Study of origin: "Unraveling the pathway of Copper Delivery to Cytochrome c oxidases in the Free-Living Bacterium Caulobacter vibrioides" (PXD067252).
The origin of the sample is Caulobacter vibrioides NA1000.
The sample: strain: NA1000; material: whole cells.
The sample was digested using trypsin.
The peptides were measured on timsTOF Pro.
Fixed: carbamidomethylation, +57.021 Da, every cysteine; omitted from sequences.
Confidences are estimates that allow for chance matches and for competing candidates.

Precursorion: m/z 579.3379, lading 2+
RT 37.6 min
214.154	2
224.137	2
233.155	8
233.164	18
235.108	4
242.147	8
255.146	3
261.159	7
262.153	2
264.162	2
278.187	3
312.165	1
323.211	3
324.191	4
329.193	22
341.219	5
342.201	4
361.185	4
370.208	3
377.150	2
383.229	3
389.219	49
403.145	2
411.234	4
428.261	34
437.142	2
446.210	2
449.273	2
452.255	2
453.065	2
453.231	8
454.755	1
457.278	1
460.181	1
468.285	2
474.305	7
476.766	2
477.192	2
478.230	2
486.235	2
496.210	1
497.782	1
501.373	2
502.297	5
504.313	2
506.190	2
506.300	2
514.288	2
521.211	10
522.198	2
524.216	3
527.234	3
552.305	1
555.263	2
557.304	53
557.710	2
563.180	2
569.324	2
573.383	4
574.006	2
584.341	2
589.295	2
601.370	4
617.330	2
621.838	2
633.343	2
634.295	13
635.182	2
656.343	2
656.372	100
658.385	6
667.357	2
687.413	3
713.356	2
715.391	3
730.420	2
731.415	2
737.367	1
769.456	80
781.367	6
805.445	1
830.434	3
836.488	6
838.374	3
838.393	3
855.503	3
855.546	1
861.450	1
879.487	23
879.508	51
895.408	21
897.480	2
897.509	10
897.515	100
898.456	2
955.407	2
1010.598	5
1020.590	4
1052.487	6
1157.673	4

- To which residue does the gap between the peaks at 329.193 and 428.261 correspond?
  For a gap of 99.068, the match is valine (V), with residue mass 99.068.

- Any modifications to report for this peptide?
  No modifications to list.

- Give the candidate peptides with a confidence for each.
  FIQIVEVGPR
Match confidence: 99%

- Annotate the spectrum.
  233.164 → a2
255.146 → y2-NH3
261.159 → b2
312.165 → y3-NH3
324.191 → int. IVE-H2O
329.193 → y3
341.219 → int. QIV
342.201 → int. IVE
389.219 → b3
411.234 → y4-NH3
428.261 → y4
474.305 → a4
502.297 → b4
557.304 → y5
584.341 → b5-NH3
601.370 → b5
656.372 → y6
769.456 → y7
879.508 → y8-H2O
897.515 → y8
1010.598 → y9
1157.673 → p